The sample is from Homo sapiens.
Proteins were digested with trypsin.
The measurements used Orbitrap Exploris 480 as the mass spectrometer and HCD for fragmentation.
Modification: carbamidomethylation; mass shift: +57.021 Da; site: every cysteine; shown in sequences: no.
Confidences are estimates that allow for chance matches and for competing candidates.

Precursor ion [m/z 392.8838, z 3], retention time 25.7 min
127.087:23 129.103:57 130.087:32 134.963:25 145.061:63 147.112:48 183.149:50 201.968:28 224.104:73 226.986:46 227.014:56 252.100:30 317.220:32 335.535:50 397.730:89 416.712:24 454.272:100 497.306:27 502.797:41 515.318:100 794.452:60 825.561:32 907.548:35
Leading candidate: DGPLYRLNTK
Confidence in the match: 90%
Molecular formula: C52H85N15O16
Calculated mass: 1175.6299 Da
Share of listed intensity explained: 51%
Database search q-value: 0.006
From protein: Histone acetyltransferase KAT6A (KAT6A, Q92794)
Organism: Homo sapiens
Neutral mass: 1175.630 Da
Ions assigned: y1-H2O+ (129.103), y1-NH3+ (130.087), a2+ (145.061), y1+ (147.112), b3-H2O+ (252.100), y8+++ (335.535), y6++ (397.730), y7++ (454.272), y8++ (502.797), y6+ (794.452)